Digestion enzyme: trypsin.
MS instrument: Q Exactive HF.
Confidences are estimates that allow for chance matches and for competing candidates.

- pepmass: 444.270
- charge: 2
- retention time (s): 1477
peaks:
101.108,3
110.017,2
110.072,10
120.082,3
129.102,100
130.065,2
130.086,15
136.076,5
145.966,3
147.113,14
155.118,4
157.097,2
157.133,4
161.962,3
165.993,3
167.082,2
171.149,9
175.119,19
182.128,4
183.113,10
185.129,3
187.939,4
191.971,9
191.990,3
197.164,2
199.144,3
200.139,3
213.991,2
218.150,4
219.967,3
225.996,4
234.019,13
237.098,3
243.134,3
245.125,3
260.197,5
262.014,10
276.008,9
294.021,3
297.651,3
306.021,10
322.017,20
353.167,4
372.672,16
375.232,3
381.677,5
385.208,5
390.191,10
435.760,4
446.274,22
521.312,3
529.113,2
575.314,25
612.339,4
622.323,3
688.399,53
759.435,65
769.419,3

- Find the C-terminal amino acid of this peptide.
  Arginine, written R.

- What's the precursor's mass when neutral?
  886.525 Da, from (m/z − 1.00728) × 2.

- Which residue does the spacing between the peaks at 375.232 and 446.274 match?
  Difference 71.042, in line with alanine (A) (residue mass 71.037).

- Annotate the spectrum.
  m/z 175.119: y1 +R
m/z 375.232: y3 +IS
m/z 446.274: y4 +A
m/z 575.314: y5 +E
m/z 688.399: y6 +L
m/z 759.435: y7 +A
m/z 200.139: b2 +KA
m/z 245.125: y2-NH3
m/z 182.128: b2-H2O
m/z 183.113: b2-NH3
m/z 101.108: a1
m/z 435.760: parent-NH3²⁺
m/z 385.208: int ALEA

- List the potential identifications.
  {"KALEAISR": "very high, 99%"}